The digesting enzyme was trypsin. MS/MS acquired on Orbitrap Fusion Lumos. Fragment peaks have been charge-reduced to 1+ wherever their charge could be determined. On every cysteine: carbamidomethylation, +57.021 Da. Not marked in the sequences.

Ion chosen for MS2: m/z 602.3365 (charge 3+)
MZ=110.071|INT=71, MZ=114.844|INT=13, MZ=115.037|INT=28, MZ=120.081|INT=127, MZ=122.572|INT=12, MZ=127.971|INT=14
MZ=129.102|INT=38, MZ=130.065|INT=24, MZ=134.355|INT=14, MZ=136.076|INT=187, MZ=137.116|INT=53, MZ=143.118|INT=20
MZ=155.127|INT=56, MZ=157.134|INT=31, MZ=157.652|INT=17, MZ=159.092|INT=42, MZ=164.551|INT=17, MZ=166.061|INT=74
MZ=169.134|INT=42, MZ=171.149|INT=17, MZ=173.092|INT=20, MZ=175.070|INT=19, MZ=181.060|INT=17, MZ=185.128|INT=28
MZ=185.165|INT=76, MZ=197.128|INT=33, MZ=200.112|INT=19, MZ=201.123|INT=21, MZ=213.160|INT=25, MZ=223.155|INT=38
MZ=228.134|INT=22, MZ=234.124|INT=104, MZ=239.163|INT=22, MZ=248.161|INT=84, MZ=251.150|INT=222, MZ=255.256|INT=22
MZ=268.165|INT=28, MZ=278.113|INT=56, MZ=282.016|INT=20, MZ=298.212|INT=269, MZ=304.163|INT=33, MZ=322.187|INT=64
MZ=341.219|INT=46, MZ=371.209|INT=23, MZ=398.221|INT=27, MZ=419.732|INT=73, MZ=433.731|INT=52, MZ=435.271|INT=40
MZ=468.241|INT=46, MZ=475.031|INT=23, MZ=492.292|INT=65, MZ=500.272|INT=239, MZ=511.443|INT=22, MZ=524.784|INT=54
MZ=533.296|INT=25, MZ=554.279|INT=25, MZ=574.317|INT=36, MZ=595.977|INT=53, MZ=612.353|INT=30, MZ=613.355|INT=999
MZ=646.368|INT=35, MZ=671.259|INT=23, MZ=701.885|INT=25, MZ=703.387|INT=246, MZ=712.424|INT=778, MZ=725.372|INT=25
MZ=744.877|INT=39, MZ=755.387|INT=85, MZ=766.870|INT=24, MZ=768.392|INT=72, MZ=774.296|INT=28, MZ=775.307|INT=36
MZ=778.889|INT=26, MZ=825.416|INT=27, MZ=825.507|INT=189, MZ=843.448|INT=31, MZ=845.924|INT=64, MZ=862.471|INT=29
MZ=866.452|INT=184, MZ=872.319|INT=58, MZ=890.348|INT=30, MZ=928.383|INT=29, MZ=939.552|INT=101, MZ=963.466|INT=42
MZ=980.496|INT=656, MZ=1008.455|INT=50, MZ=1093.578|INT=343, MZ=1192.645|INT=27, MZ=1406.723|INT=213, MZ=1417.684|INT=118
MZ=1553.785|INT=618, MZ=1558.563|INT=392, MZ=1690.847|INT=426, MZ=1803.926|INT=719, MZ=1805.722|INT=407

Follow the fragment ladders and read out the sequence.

Precursor m/z = 602.3365, charge = 3+, neutral mass = 1803.988 Da.

From the C-terminus, the y series, with water plus one proton (19.018) as its origin:
y1 185.128: +166.110 = R(+10.01)
y2 298.212: +113.084 = L/I
y4 500.272: +202.060 = possibly A + M, or D + S (order not shown)
y5 613.355: +113.083 = L/I
y6 712.424: +99.069 = V
y7 825.507: +113.083 = L/I
y8 939.552: +114.045 = N
Intact peptide (MH+) less the final y ion: 865.44 = residues not identified by this step

b series, N-terminal residue first, counted from a proton (1.007):
b2 251.150: +250.143 = possibly H + L/I (order not shown)
b3 322.187: +71.037 = A
b4 435.271: +113.084 = L/I
b5 492.292: +57.021 = G
b7 703.387: +211.095 = possibly N + P (order not shown)
b8 866.452: +163.065 = Y
b9 980.496: +114.044 = N
b10 1093.578: +113.082 = L/I
b11 1192.645: +99.067 = V

Together the steps give <250.143>ALG<211.095>YNLVL<202.060>LR[Label:13C(6)15N(4)], with each open stretch written as its mass. L = Leu or Ile.

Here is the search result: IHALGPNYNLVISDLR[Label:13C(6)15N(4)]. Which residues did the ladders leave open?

Gap 250.143 -> IH (250.143)
Gap 211.095 -> PN (211.096)
Gap 202.060 -> SD (202.059)
The peptide's calculated mass is 1803.987 Da.

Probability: 99%
Labelled peaks:
y5: 613.355
y6: 712.424
b9: 980.496
b10: 1093.578
y2: 298.212
b7: 703.387
y4: 500.272
b2: 251.150
y7: 825.507
imm Y: 136.076
b8: 866.452
y8: 939.552
LV-28 internal: 185.165
imm H: 110.071
b5: 492.292
b3: 322.187
NY internal: 278.113
b8(2+): 433.731
b9-17: 963.466
b4: 435.271
a2: 223.155
y1: 185.128
LGP internal: 268.165
b11: 1192.645
LV internal: 213.160
NL internal: 228.134
IS internal: 201.123